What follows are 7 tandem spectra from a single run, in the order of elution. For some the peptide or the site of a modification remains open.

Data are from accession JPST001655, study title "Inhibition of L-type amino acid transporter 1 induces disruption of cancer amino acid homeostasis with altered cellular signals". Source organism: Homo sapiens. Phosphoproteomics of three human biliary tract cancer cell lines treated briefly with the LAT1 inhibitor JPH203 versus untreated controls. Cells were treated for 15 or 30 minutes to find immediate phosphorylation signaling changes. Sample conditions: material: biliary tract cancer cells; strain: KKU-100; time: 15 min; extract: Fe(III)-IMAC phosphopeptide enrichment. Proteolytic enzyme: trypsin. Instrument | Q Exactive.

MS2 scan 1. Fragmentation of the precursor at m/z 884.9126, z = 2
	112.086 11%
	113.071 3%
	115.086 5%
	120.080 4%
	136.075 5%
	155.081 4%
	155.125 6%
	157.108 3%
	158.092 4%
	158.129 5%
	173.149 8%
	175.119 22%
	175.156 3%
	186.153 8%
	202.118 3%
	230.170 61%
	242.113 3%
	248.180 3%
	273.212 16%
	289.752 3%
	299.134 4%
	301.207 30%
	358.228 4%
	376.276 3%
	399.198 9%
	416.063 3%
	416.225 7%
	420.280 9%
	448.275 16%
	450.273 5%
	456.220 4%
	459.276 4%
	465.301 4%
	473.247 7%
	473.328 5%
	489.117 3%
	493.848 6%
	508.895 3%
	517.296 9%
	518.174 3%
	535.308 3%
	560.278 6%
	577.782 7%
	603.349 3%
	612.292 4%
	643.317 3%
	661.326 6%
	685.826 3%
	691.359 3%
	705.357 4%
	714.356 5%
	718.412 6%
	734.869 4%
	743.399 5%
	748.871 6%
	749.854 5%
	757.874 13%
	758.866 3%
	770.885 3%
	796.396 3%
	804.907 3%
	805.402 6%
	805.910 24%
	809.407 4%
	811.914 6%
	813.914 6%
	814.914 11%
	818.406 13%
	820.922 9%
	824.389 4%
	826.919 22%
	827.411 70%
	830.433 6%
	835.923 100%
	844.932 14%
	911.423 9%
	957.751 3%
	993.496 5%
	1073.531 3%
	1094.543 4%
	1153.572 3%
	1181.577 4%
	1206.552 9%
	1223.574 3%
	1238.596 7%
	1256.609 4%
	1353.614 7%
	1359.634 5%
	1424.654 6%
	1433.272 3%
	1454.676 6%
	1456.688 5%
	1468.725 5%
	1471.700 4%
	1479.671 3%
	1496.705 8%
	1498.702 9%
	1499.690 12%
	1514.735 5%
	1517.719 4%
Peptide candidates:
#1 [TMT6plex]-AFSS[Phospho]RSYTSGPGSR, probability 50%
#2 [TMT6plex]-AFS[Phospho]SRSYTSGPGSR, probability 35%
#3 [TMT6plex]-AFSSRS[Phospho]YTSGPGSR, probability 15%
The site of the modification is ambiguous.
From protein: Keratin, type II cytoskeletal 8 (KRT8, P05787); Location: 19-32
Identified fragments (top candidate):
prec-H3PO4^2: 835.923
intact tag: 230.170
b1: 301.207
y1: 175.119
a1: 273.212
b2: 448.275
imm. R-NH3: 112.086
y9: 911.423
b3-H2O: 517.296
a2: 420.280
y4-NH3: 399.198
y5: 473.247
y4: 416.225
b10: 1353.614
y6: 560.278
y7: 661.326
b13-H3PO4^2: 748.871
imm. Y: 136.075
y12-H3PO4^2: 612.292
y8: 824.389
imm. F: 120.080
b12-H3PO4^2: 705.357
internal SGPG: 299.134
y1-NH3: 158.092
y7-H2O: 643.317
b3: 535.308
y12-H3PO4: 1223.574
y1-H2O: 157.108
y13-H3PO4^2: 685.826
internal SGP: 242.113

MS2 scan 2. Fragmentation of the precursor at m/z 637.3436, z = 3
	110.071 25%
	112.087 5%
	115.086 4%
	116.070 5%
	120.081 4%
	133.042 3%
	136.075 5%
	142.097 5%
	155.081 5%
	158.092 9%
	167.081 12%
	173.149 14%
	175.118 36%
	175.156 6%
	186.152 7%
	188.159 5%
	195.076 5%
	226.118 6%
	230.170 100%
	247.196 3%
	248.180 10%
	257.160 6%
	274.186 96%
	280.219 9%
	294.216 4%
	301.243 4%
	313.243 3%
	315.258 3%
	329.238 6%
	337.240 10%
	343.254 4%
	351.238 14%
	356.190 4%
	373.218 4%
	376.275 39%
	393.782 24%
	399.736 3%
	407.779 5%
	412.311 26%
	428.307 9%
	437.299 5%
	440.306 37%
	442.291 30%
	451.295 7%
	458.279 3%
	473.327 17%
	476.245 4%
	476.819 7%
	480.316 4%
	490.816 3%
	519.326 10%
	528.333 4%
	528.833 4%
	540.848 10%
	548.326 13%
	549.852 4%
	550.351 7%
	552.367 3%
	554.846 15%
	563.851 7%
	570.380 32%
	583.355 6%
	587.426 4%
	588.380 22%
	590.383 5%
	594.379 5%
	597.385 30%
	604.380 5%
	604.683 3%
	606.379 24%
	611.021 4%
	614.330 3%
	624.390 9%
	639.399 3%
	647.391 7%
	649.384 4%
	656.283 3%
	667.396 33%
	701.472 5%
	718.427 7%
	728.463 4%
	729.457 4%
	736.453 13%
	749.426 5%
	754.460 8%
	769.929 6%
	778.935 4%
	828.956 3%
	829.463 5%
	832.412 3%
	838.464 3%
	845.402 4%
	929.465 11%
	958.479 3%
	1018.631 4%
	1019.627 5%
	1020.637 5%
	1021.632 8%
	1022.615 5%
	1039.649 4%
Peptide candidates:
#1 [TMT6plex]-K[TMT6plex]NLS[Phospho]PGAVESDVR, probability 99%
Mods: a TMT 6/10/11-plex tag on the N-terminus, a TMT 6/10/11-plex tag on K1 and phosphorylation on S4; From protein: Coatomer subunit alpha (COPA, P53621); Location: 170-182
Identified fragments:
intact tag: 230.170
y2: 274.186
y1: 175.118
b4-H3PO4^2: 442.291
b7-H3PO4^2: 554.846
b2^2: 351.238
y9: 929.465
b6-H3PO4^2: 519.326
y1-NH3: 158.092
y2-NH3: 257.160
internal PGA: 226.118
b11-H3PO4^2: 769.929
b3^2: 407.779
imm. R-NH3: 112.087
b8-H3PO4^2: 604.380
b2: 701.472
b1^2: 294.216
y4: 476.245
b1: 587.426
y8: 832.412
b5-H3PO4^2: 490.816
prec-H3PO4^3: 604.683

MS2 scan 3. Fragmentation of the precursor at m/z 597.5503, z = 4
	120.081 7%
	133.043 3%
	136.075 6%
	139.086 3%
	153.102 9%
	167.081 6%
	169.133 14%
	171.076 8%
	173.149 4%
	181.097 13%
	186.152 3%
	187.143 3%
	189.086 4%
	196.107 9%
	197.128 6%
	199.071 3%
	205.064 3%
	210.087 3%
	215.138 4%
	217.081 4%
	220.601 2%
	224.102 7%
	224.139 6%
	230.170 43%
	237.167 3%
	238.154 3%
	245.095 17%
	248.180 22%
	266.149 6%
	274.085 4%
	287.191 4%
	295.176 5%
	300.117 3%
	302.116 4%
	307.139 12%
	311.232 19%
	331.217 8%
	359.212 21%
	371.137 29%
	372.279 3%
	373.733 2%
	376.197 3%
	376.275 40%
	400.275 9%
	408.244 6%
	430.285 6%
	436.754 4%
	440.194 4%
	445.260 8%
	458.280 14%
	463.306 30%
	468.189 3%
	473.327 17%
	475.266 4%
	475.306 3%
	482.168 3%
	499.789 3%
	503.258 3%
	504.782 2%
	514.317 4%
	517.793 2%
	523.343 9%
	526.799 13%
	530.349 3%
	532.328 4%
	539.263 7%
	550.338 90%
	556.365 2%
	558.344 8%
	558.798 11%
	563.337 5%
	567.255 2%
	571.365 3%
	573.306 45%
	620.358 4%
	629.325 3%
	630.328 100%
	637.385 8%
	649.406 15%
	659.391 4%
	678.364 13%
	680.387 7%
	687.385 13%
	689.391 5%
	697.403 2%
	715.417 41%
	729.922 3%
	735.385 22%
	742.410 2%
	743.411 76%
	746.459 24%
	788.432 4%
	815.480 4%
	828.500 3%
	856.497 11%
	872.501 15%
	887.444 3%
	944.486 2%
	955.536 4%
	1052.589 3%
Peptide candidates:
#1 [TMT6plex]-EVDGLLTSEPM[Oxidation]GS[Phospho]PVSSK[TMT6plex], probability 99%
Mods: a TMT 6/10/11-plex tag on the N-terminus, oxidation on M11, phosphorylation on S13 and a TMT 6/10/11-plex tag on K18; From protein: Ataxin-2-like protein (ATXN2L, Q8WWM7); Location: 582-599
Identified fragments:
b4: 630.328
y3: 550.338
b5: 743.411
b3: 573.306
intact tag: 230.170
a5: 715.417
y1: 376.275
y2: 463.306
y5: 746.459
b1: 359.212
internal PM[Oxidation]: 245.095
y7-H3PO4: 872.501
y4: 649.406
b2: 458.280
internal PV-CO: 169.133
y9-H3PO4^2: 558.798
b6: 856.497
internal TS-H2O: 171.076
a1: 331.217
y6-H3PO4^2: 408.244
internal PV: 197.128
a2: 430.285
internal LT: 215.138
y7-H3PO4^2: 436.754
internal TS: 189.086
y3-H2O: 532.328
internal SE: 217.081
y6-H3PO4: 815.480
internal PM[Oxidation]G: 302.116
a6: 828.500
internal SE-H2O: 199.071
internal LT-CO: 187.143
internal M[Oxidation]G: 205.064
y5^2: 373.733

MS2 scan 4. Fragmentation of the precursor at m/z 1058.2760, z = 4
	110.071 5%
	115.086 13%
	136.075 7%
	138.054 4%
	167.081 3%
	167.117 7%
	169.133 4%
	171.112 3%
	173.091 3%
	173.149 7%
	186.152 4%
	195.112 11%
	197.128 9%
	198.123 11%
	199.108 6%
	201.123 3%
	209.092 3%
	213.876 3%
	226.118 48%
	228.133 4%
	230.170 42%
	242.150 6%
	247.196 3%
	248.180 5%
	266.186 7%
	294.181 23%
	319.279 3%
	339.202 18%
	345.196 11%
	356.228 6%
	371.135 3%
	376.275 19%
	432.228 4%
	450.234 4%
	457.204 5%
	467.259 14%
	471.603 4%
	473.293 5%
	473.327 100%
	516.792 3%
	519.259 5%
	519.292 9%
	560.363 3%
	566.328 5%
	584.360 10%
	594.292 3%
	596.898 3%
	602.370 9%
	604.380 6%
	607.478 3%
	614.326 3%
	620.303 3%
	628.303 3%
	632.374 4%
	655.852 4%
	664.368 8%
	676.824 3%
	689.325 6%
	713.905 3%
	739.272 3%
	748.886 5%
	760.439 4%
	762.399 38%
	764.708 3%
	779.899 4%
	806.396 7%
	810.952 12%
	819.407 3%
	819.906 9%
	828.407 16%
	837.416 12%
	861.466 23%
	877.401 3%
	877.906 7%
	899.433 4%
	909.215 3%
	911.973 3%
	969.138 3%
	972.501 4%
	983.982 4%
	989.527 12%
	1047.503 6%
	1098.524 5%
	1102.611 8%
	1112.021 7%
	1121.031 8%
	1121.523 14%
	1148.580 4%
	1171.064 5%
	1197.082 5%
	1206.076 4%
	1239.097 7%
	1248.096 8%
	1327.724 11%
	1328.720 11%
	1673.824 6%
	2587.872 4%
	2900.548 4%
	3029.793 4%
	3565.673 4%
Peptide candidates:
#1 [TMT6plex]-DSSTSYTETK[TMT6plex]DPS[Phospho]SGQEVATPPVPQLQVC[Carbamidomethyl]EPK[TMT6plex], probability 45%
#2 [TMT6plex]-DSSTSYTETK[TMT6plex]DPSS[Phospho]GQEVATPPVPQLQVC[Carbamidomethyl]EPK[TMT6plex], probability 40%
#3 [TMT6plex]-DSSTS[Phospho]YTETK[TMT6plex]DPSSGQEVATPPVPQLQVC[Carbamidomethyl]EPK[TMT6plex], probability 5%
The site of the modification is ambiguous.
From protein: Apoptotic chromatin condensation inducer in the nucleus (ACIN1, Q9UKV3); Location: 663-694
Identified fragments (top candidate):
y2: 473.327
internal PQ: 226.118
intact tag: 230.170
y4: 762.399
y5: 861.466
internal PPV: 294.181
y1: 376.275
internal PQL: 339.202
b11-H2O^2: 828.407
internal PQLQ: 467.259
b17-H3PO4^2 M+1: 1121.523
y12^2: 810.952
y6: 989.527
b11^2: 837.416
b1: 345.196
internal PQ-CO: 198.123
y9 M+1: 1328.720
y9: 1327.724
internal PP: 195.112
y3-H2O: 584.360
internal PV: 197.128
y3: 602.370
internal PPVPQ: 519.292
y9^2: 664.368
y7: 1102.611
b17-H3PO4^2: 1121.031
imm. Y: 136.075
internal PP-CO: 167.117
b5-H2O: 689.325
internal QL: 242.150
internal TP: 199.108
b11: 1673.824
b3: 519.259
internal K[TMT6plex]D: 473.293
internal PQLQV: 566.328
internal PPVPQL: 632.374
internal QV: 228.133
y9-NH3^2: 655.852
b2: 432.228
b10^2: 779.899
internal PV-CO: 169.133
b19-H3PO4^2: 1206.076
y6-NH3: 972.501
internal AT: 173.091
y10^2: 713.905
b4: 620.303
internal VA: 171.112

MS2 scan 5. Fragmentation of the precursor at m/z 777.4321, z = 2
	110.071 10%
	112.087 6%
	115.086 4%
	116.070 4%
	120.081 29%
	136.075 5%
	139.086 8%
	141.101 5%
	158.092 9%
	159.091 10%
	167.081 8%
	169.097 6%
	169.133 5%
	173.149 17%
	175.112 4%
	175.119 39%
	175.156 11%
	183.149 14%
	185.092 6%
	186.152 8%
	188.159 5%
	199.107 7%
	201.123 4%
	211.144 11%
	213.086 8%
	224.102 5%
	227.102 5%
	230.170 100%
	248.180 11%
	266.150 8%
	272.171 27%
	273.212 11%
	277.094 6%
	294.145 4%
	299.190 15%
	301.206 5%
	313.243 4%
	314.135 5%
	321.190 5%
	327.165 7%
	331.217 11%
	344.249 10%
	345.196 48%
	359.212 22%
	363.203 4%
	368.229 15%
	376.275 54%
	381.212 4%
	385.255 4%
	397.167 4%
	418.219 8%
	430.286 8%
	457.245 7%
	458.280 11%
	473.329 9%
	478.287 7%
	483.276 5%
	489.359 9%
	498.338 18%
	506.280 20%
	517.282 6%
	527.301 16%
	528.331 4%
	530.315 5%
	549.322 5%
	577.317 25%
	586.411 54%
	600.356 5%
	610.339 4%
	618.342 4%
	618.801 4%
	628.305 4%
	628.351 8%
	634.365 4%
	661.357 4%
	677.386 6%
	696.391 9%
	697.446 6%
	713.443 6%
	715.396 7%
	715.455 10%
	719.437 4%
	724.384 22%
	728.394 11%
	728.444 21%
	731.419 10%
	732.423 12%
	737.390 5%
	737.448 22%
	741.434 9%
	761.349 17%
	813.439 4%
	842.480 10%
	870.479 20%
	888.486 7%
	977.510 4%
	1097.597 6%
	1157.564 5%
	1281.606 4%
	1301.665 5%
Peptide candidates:
#1 [TMT6plex]-DLS[Phospho]TIEPLK[TMT6plex], probability 85%
#2 [TMT6plex]-DLST[Phospho]IEPLK[TMT6plex], probability 10%
#3 [TMT6plex]-DIST[Phospho]LEPLK[TMT6plex], probability 5%
Mods: a TMT 6/10/11-plex tag on the N-terminus, phosphorylation on S3 and a TMT 6/10/11-plex tag on K9
Identified fragments (top candidate):
intact tag: 230.170
y1: 376.275
y3: 586.411
b1: 345.196
prec-H3PO4^2: 728.444
b6-H3PO4: 870.479
b3-H3PO4: 527.301
b2: 458.280
y4: 715.455
b5-H3PO4: 741.434
y2: 489.359
b4-H3PO4: 628.351
a2: 430.286
y4-H2O: 697.446

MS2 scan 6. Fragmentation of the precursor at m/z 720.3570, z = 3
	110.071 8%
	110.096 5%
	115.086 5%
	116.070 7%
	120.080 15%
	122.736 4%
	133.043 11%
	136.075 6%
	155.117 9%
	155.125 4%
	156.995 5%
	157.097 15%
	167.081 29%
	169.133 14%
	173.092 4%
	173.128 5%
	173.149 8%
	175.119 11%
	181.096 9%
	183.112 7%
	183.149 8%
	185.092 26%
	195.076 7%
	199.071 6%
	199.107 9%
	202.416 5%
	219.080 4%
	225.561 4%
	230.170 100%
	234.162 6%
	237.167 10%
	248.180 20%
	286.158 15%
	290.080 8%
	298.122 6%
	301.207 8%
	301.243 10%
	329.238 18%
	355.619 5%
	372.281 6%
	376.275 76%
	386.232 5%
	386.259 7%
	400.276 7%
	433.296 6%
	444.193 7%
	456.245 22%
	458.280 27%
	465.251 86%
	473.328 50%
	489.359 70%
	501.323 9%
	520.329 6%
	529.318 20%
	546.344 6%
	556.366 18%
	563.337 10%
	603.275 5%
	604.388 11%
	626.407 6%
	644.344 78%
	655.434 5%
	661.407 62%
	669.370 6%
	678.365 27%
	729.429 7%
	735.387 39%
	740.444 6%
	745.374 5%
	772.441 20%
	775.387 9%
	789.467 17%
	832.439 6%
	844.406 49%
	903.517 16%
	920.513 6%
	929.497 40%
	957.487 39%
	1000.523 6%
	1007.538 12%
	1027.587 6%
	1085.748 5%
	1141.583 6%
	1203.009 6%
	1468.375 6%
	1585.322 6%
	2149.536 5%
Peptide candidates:
#1 [TMT6plex]-VEADMS[Phospho]LPSMQGDLK[TMT6plex], probability 99%
Mods: a TMT 6/10/11-plex tag on the N-terminus, phosphorylation on S6 and a TMT 6/10/11-plex tag on K15; From protein: Protein AHNAK2 (AHNAK2, Q8IVF2)
Identified fragments:
intact tag: 230.170
b4: 644.344
y1: 376.275
y2: 489.359
y4: 661.407
b6-H3PO4: 844.406
b7-H3PO4: 957.487
b2: 458.280
b3: 529.318
y5-NH3: 772.441
b1: 329.238
y5: 789.467
y7: 1007.538
y3: 604.388
a1: 301.243
a3: 501.323
b5: 775.387
internal PSMQ: 444.193
y6: 920.513
b9-H3PO4: 1141.583
y5-H2O^2: 386.232

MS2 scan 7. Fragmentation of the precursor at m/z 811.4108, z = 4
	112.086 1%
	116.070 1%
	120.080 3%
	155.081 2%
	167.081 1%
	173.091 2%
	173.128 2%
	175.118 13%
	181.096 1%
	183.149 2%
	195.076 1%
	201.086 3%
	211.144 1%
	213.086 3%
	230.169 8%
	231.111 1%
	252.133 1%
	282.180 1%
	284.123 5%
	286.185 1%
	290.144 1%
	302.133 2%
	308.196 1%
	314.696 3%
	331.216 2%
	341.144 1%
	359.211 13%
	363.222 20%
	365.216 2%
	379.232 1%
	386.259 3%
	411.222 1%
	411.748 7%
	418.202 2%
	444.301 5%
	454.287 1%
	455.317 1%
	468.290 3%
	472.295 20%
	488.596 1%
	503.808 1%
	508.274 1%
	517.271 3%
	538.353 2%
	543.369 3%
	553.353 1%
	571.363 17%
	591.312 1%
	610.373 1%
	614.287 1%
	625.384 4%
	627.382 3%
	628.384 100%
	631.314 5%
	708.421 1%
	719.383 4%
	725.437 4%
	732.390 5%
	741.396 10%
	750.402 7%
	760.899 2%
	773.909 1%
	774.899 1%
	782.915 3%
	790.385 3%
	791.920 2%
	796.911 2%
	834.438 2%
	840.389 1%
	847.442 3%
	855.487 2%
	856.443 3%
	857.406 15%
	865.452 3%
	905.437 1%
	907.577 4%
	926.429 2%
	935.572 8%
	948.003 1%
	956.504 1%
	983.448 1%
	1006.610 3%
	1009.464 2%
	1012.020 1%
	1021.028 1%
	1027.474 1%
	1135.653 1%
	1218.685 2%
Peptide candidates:
#1 [TMT6plex]-ELVGPPLAET[Phospho]VFTPK[TMT6plex]TS[Phospho]PENVQDR, probability 65%
#2 [TMT6plex]-ELVGPPLAETVFT[Phospho]PK[TMT6plex]TS[Phospho]PENVQDR, probability 30%
The site of the modification is ambiguous.
From protein: E3 SUMO-protein ligase RanBP2 (RANBP2, P49792); Location: 1384-1407
Identified fragments (top candidate):
b4: 628.384
b2: 472.295
b3: 571.363
y7: 857.406
y1: 175.118
b1: 359.211
y11-H3PO4^2: 741.396
intact tag: 230.169
b7: 935.572
y5: 631.314
a2: 444.301
b5: 725.437
a7: 907.577
a3: 543.369
imm. F: 120.080
y13-H3PO4^2: 865.452
b8: 1006.610
y11^2: 790.385
internal AE: 201.086
y4: 517.271
internal PL-CO: 183.149
y8-H3PO4: 926.429
y3: 418.202
internal AE-CO: 173.091
a1: 331.216
b10-H3PO4: 1218.685
internal GP: 155.081
y12-H3PO4^2: 791.920
internal GPPL: 365.216
y9-H3PO4: 1027.474
b3-H2O: 553.353
b9: 1135.653
internal PK[TMT6plex]: 455.317
internal PPLA: 379.232
internal PL: 211.144
internal PLA: 282.180
y7-NH3: 840.389
b2-H2O: 454.287
internal PEN: 341.144
y2: 290.144
internal PPL: 308.196
internal PLAE: 411.222
imm. R-NH3: 112.086
y5-NH3: 614.287
b4-H2O: 610.373
y13-H2O^2: 905.437
internal GPP: 252.133
internal PPLAE: 508.274